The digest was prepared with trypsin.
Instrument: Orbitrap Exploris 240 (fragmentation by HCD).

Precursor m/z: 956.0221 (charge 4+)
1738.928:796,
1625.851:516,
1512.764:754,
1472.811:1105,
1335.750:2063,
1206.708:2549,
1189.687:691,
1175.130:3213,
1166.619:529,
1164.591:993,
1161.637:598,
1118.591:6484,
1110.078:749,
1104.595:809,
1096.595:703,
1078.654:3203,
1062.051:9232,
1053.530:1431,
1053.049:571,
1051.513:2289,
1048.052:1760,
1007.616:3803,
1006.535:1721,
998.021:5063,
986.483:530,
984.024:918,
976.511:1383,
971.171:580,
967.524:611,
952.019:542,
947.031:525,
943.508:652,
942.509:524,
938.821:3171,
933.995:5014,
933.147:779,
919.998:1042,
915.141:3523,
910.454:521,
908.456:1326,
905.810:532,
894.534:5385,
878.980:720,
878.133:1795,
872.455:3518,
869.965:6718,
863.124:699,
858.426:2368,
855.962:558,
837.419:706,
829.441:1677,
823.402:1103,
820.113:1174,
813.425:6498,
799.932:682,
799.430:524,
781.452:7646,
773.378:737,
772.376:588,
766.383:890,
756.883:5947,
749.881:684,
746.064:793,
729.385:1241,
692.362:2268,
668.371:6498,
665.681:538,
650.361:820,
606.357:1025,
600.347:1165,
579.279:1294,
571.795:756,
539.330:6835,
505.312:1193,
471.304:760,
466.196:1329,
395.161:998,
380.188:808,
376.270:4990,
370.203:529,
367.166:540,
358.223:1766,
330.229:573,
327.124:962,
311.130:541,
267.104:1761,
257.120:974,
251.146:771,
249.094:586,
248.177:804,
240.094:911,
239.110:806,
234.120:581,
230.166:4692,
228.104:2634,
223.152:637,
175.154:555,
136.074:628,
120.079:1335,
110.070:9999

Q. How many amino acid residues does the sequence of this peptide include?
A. 27 residues long.

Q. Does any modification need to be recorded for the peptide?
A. Yes, the peptide has a TMT 6/10/11-plex tag on the N-terminus and a TMT 6/10/11-plex tag on K27.

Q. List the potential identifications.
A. [TMT6plex]-QLEEEQRQLEILQQQLLHEQALLLEYK[TMT6plex], probability 0.99

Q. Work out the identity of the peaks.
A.
| m/z | ion |
|---|---|
| 110.070 | immonium H |
| 136.074 | immonium Y |
| 223.152 | internal-LH-CO |
| 230.166 | tag ion |
| 239.110 | internal-HE-CO |
| 249.094 | internal-HE-H2O |
| 251.146 | internal-LH |
| 257.120 | internal-QQ |
| 267.104 | internal-HE |
| 330.229 | a1 |
| 358.223 | b1 |
| 370.203 | internal-LQQ |
| 376.270 | y1 |
| 380.188 | internal-LHE |
| 395.161 | internal-HEQ |
| 466.196 | internal-HEQA |
| 471.304 | b2 |
| 539.330 | y2 |
| 571.795 | b7 2+ |
| 600.347 | b3 |
| 650.361 | y3-H2O |
| 668.371 | y3 |
| 692.362 | b9 2+ |
| 729.385 | b4 |
| 756.883 | b10 2+ |
| 781.452 | y4 |
| 813.425 | b11 2+ |
| 829.441 | b18 3+ |
| 858.426 | b5 |
| 869.965 | b12 2+ |
| 872.455 | b19 3+ |
| 894.534 | y5 |
| 915.141 | b20 3+ |
| 933.995 | b13 2+ |
| 938.821 | b21 3+ |
| 976.511 | b22 3+ |
| 986.483 | b6 |
| 998.021 | b14 2+ |
| 1007.616 | y6 |
| 1053.049 | b15-H2O 2+ |
| 1053.530 | b15-NH3 2+ |
| 1062.051 | b15 2+ |
| 1078.654 | y7 |
| 1110.078 | b16-NH3 2+ |
| 1118.591 | b16 2+ |
| 1166.619 | b17-NH3 2+ |
| 1175.130 | b17 2+ |
| 1189.687 | y8-NH3 |
| 1206.708 | y8 |
| 1335.750 | y9 |
| 1472.811 | y10 |
| 1512.764 | b10 |
| 1625.851 | b11 |
| 1738.928 | b12 |

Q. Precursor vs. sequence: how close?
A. The calculated m/z equals 956.0358; accordingly, the error equals -14.3 ppm.

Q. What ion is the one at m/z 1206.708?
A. Assignment for m/z 1206.708: y8, i.e. the last 8 residues (QALLLEYK), charge 1+.